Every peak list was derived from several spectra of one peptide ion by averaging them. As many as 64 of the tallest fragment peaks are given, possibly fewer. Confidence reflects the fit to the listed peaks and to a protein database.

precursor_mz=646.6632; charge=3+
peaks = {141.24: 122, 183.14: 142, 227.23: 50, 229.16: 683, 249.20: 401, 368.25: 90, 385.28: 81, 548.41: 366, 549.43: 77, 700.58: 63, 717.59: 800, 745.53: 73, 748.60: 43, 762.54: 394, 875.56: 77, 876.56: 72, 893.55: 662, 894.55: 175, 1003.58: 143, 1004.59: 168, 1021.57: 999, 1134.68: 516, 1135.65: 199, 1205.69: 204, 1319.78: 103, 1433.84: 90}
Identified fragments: 548.41 (y_5) | 762.54 (y_7) | 893.55 (y_8) | 1021.57 (y_9) | 1134.68 (y_10) | 1205.69 (y_11) | 1319.78 (y_12) | 1433.84 (y_13) | 717.59 (y_13^2+) | 229.16 (b_2) | 745.53 (y_7-NH3) | 875.56 (y_8-H2O) | 1003.58 (y_9-H2O) | 1004.59 (y_9-NH3) | 549.43 (y_5 iso1) | 894.55 (y_8 iso1) | 1135.65 (y_10 iso1)
Matches:
1) DLYINNAIQMDVTGSRK (confident, 99%)
Mods: none; Formula: C82H136N24O28S; Monoisotopic mass: 1936.9677 Da; Explained intensity: 84%; Bonds covered: 9 of 16

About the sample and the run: Species sampled: Zea mays. Precursor fragmentation: HCD. Fragment m/z values are accurate only to about 0.5.